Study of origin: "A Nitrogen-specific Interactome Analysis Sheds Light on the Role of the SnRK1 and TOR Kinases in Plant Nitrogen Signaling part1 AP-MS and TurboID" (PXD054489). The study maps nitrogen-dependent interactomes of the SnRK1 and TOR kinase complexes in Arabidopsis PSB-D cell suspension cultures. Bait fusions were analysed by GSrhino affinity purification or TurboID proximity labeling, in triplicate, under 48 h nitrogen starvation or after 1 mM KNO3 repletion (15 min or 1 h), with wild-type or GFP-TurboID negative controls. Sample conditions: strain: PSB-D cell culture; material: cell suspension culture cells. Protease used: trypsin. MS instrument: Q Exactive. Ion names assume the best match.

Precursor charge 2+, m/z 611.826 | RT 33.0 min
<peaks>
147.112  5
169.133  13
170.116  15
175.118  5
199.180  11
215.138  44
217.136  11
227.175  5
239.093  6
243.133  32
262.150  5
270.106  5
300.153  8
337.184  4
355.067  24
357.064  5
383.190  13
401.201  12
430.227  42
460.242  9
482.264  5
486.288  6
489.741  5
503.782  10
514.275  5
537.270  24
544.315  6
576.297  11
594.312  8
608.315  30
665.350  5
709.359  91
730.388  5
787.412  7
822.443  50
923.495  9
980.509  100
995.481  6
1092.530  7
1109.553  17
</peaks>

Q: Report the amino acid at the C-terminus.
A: R, arginine.

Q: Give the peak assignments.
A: 175.12 y(1), 215.14 a(2), 243.13 b(2), 262.15 y(2), 300.15 b(3), 383.19 b(4)-18, 401.20 b(4), 537.27 y(4), 608.32 y(5), 709.36 y(6), 822.44 y(7), 923.50 y(8), 980.51 y(9), 1092.53 y(10)-17, 1109.55 y(10)

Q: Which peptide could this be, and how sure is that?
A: LEGTITAFQSR (confidence 0.99)

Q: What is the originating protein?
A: (thale cress) hypothetical protein (AT9943_LOCUS3133, A0A7G2E0N8), residues 278 to 288 (shared; other genes: 4).

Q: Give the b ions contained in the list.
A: b2, b3 and b4.